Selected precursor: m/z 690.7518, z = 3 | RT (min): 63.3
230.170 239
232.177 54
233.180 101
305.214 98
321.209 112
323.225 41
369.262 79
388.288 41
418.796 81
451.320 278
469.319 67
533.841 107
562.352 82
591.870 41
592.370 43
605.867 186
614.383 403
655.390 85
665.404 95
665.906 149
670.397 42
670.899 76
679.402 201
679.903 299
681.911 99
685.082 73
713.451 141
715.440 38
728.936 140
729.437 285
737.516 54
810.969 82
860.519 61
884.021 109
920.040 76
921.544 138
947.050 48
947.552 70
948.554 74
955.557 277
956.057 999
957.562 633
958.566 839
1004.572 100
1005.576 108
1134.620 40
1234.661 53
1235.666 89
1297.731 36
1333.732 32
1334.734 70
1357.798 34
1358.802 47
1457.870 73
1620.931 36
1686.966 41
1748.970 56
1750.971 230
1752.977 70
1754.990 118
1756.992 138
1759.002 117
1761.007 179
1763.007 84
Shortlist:
* [+304.2071]-K[+304.2071]VTEGSFVYK[+304.2071] (confidence 99%)
Modifications: a TMTpro tag on the N-terminus, a TMTpro tag on K1 and a TMTpro tag on K10
Theoretical neutral mass: 2069.2343 Da
Precursor error: -0.3 ppm
Explained intensity: 32%
Backbone bonds with an ion: 9 of 9
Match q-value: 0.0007
Precursor neutral mass: 2069.234 Da
Specificity: one end was not made by the enzyme
Order not shown by the fragments: none
Peak annotations: 305.21 tag ion, 369.26 b1^2+, 418.80 b2^2+, 451.32 y1, 469.32 b3^2+, 533.84 b4^2+, 562.35 b5^2+, 605.87 b6^2+, 614.38 y2, 670.40 b7-H2O^2+, 679.40 b7^2+, 679.90 b7^2+ 13C, 685.08 p-NH3^3+, 713.45 y3, 728.94 b8^2+, 737.52 b1, 860.52 y4, 947.55 y5, 948.55 y5 13C, 1004.57 y6, 1005.58 y6 13C, 1234.66 y8, 1333.73 y9, 1357.80 b7, 1358.80 b7 13C

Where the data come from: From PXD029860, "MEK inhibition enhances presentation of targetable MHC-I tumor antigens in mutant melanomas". This sample is of Homo sapiens origin. Sample details: strain: SK-MEL-28; material: melanoma cells. The enzyme used for digestion was trypsin. Tandem mass spectra were obtained on Orbitrap Exploris 480 by means of HCD fragmentation.